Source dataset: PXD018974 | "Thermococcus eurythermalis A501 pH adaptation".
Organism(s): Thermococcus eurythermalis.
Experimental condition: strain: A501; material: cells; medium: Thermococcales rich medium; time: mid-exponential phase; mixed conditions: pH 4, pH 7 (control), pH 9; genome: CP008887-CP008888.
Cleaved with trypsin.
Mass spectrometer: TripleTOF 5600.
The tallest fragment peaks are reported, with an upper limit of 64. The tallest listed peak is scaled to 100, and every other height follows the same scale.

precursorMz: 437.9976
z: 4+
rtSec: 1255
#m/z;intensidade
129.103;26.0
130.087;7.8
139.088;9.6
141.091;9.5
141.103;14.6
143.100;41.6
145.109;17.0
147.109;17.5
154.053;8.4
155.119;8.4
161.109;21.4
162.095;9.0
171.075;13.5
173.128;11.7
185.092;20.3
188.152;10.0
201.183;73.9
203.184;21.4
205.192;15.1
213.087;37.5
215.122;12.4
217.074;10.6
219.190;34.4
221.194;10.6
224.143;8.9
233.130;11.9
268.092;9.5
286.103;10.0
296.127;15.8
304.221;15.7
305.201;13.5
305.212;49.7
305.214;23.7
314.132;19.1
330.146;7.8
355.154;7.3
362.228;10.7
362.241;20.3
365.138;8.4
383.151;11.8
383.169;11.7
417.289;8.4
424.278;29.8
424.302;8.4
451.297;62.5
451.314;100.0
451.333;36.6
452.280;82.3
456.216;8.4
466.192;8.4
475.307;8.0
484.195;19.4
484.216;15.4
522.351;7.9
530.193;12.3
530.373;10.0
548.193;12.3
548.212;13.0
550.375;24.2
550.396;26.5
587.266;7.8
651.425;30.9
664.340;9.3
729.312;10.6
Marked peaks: y1 (451.314); y2 (550.396); y3 (651.425); b1 (452.280); b3 (664.340); a1 (424.278); int. PDT (314.132); int. PDTSM(ox) (548.193); whole tag (305.212)
Ranked matches:
1. (itraq8)-FPDTSM(ox)VTVK(itraq8), 0.99
PTMs: an iTRAQ 8-plex tag on the N-terminus, oxidation on M6 and an iTRAQ 8-plex tag on K10; Precursor error: -1.5 ppm; Share of listed intensity explained: 28%; Cleavages seen: 5 of 9; Protein: Pyridine nucleotide-disulfide oxidoreductase (TEU_05415, A0A097QTJ9); Species: Thermococcus eurythermalis; Neutral mass: 1747.961 Da